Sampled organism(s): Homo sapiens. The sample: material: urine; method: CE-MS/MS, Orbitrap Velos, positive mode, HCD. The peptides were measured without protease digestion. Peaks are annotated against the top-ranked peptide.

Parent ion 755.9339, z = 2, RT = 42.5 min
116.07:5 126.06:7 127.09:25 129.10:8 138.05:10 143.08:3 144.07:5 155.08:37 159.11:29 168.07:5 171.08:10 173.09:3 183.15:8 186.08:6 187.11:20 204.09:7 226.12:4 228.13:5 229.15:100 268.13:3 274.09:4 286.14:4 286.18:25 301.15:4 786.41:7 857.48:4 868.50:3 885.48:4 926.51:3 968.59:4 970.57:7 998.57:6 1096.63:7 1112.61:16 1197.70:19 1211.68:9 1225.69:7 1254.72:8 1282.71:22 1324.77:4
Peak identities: 127.09 = internal GP-28, 155.08 = internal GP, 159.11 = a2, 187.11 = b2, 228.13 = internal LN, 229.15 = y2, 286.18 = y3, 786.41 = b7, 857.48 = a8, 885.48 = b8, 968.59 = y9, 970.57 = a9, 998.57 = b9, 1112.61 = b10, 1197.70 = a11, 1211.68 = y11, 1225.69 = b11, 1254.72 = a12, 1282.71 = b12, 1324.77 = y12
Candidate sequences:
1) SVIDQSRVLNLGPI	99%
Modifications: none
Calculated monoisotopic mass: 1509.8515 Da
Precursor error: +1.2 ppm
Matched intensity: 76%
Backbone bonds with an ion: 9 of 13
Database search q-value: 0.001
Protein: Uromodulin (UMOD, P07911)
Residues: 591-604
Order taken from the database: S1-V2, D4-Q5, S6-R7, P13-I14